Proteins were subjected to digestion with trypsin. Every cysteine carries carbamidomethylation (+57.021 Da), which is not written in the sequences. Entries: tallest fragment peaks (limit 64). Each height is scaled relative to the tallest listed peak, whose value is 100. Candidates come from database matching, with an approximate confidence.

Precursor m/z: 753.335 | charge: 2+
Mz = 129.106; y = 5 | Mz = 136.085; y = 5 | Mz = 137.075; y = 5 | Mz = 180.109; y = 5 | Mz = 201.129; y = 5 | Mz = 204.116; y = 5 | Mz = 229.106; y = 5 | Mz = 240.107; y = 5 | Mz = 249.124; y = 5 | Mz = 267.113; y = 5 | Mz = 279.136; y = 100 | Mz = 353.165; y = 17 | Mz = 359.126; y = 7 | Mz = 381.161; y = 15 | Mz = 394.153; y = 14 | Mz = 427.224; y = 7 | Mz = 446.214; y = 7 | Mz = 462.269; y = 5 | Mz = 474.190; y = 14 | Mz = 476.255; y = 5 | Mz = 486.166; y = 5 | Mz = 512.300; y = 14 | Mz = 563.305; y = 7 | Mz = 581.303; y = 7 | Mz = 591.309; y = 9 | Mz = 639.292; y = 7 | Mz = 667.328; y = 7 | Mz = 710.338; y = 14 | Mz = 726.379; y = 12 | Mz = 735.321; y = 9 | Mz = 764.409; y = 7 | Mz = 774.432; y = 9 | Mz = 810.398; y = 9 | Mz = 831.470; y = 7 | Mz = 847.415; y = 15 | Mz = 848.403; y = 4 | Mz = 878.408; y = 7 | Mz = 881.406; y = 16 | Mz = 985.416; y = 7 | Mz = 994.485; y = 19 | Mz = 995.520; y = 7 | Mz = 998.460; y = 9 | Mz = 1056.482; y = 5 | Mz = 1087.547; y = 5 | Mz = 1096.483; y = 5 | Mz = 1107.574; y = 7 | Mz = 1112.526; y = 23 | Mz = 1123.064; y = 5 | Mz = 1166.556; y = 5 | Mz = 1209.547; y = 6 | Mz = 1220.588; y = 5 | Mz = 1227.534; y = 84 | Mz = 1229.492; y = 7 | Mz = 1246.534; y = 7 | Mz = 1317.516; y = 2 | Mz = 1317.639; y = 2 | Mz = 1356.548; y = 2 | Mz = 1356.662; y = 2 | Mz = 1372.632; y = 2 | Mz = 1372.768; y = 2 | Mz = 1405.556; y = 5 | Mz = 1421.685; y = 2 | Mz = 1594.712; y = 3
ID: DAGHPLYPFNDPY [probable, 90%]
Molecular formula: C71H92N16O21
Measured neutral mass: 1504.655 Da
Fragment assignments: y2 279.136, a4 353.165, b4 381.161, y3 394.153, a6 563.305, b6 591.309, y6-NH3 735.321, b9 998.460, b10 1112.526, b11-H2O 1209.547, b11 1227.534, y12-H2O 1372.632